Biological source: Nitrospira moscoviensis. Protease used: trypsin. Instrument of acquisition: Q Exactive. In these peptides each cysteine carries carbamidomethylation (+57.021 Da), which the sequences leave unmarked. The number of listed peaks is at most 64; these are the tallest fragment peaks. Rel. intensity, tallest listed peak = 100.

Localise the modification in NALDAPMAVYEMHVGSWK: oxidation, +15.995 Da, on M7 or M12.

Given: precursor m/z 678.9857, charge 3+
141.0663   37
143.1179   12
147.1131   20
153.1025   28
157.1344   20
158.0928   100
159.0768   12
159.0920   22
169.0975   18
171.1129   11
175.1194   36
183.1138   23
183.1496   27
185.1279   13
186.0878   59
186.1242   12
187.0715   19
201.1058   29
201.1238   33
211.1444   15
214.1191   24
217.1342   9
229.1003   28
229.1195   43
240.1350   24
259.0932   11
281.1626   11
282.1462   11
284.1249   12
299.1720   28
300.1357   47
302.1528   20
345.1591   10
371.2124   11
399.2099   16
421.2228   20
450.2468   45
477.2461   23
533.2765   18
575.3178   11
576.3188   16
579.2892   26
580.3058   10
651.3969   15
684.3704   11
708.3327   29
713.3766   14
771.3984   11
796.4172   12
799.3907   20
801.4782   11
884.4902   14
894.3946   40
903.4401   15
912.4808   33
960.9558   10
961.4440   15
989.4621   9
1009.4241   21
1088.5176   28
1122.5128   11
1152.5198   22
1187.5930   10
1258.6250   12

The site is M12: NALDAPMAVYEM(+15.99)HVGSWK. M12 accounts for y8 at 989.4621 and y9 at 1152.5198, which M7 cannot do.

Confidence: near certain
Assignments:
m/z 147.1131: y1
m/z 158.0928: a2
m/z 159.0920: immonium W
m/z 186.0878: b2
m/z 281.1626: b3-H2O
m/z 282.1462: b3-NH3
m/z 284.1249: internal DAP
m/z 299.1720: b3
m/z 302.1528: internal MAV
m/z 399.2099: internal PMAV
m/z 477.2461: y4
m/z 576.3188: y5
m/z 713.3766: y6
m/z 796.4172: y7-CH4SO
m/z 960.9558: y17++
m/z 989.4621: y8
m/z 1088.5176: y9-CH4SO
m/z 1152.5198: y9
m/z 1187.5930: y10-CH4SO
m/z 1258.6250: y11-CH4SO